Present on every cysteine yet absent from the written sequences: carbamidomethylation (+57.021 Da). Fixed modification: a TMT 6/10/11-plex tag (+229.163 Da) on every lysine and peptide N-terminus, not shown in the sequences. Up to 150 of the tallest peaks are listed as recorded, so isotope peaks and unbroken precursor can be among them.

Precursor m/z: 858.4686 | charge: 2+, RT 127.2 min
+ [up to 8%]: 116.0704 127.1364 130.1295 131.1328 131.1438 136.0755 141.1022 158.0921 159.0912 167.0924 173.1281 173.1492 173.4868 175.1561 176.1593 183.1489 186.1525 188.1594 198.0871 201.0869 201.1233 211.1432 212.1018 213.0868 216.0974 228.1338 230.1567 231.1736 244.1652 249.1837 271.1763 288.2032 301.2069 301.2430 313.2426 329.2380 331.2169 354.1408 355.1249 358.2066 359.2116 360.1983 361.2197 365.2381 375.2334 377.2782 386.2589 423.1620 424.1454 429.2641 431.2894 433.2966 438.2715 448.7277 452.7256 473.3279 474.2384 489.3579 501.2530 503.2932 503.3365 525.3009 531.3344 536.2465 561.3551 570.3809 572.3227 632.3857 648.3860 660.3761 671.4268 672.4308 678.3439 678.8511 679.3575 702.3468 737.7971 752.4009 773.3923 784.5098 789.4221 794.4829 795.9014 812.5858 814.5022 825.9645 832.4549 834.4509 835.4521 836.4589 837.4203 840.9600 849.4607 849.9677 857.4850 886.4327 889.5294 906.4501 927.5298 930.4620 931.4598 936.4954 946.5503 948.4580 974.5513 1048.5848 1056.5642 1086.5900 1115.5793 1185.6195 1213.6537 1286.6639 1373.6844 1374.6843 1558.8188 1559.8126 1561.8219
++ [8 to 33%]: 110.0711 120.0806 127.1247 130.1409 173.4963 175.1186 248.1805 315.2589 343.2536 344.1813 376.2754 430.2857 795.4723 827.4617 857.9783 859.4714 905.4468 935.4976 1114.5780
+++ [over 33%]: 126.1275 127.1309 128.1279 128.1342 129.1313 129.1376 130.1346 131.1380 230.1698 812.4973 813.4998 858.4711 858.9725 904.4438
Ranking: {"LSTEEDPLVQSLR": "near certain, 99%"}
Modifications: only the fixed ones
Elemental formula: C71[13C]4H127N18[15N]O26
Precursor mass error: -4.5 ppm
Share of listed intensity explained: 75%
Bond coverage: 11 of 12
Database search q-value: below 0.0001
Observed mass: 1714.923 Da
Order not fixed by the main ion series: P7-L8
Interpreted peaks:
175.1186	y1
288.2032	y2
375.2334	y3
503.2932	y4
812.4973	y7
927.5298	y8
1056.5642	y9
1185.6195	y10
1286.6639	y11
1373.6844	y12
343.2536	b1
430.2857	b2
531.3344	b3
660.3761	b4
789.4221	b5
904.4438	b6
1114.5780	b8
1213.6537	b9
158.0921	y1-NH3
271.1763	y2-NH3
358.2066	y3-NH3
794.4829	y7-H2O
795.4723	y7-NH3
678.3439	y12-H2O 2+
886.4327	b6-H2O
315.2589	a1
503.3365	a3
1086.5900	a8
849.4607	prec-H2O 2+
849.9677	prec-NH3 2+
858.4711	prec 2+
173.1281	SL-CO internal
183.1489	PL-CO internal
198.0871	QS-H2O internal
201.1233	SL internal
211.1432	PL internal
213.0868	DP internal
216.0974	QS internal
228.1338	VQ internal
438.2715	PLVQ internal
525.3009	PLVQS internal
230.1698	intact tag
126.1275	tag reporter
127.1247	tag reporter
127.1309	tag reporter
127.1364	tag reporter
128.1279	tag reporter
128.1342	tag reporter
129.1313	tag reporter
129.1376	tag reporter
130.1295	tag reporter
130.1346	tag reporter
130.1409	tag reporter
131.1328	tag reporter
131.1380	tag reporter
131.1438	tag reporter
231.1736	intact tag isotope
431.2894	b2 isotope
678.8511	y12-H2O 2+ isotope
679.3575	y12-H2O 2+ 2nd isotope
813.4998	y7 isotope
814.5022	y7 2nd isotope
858.9725	prec 2+ isotope
859.4714	prec 2+ 2nd isotope
905.4468	b6 isotope
906.4501	b6 2nd isotope
1115.5793	b8 isotope
1374.6843	y12 isotope

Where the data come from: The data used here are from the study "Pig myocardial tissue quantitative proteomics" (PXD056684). The sample under study is from Sus scrofa domesticus. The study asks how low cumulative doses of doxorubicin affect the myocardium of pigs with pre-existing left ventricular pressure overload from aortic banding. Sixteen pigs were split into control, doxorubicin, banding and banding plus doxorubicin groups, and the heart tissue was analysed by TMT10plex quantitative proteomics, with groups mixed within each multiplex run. For digestion, trypsin was used. The spectra come from Orbitrap Fusion, and fragmentation was by HCD.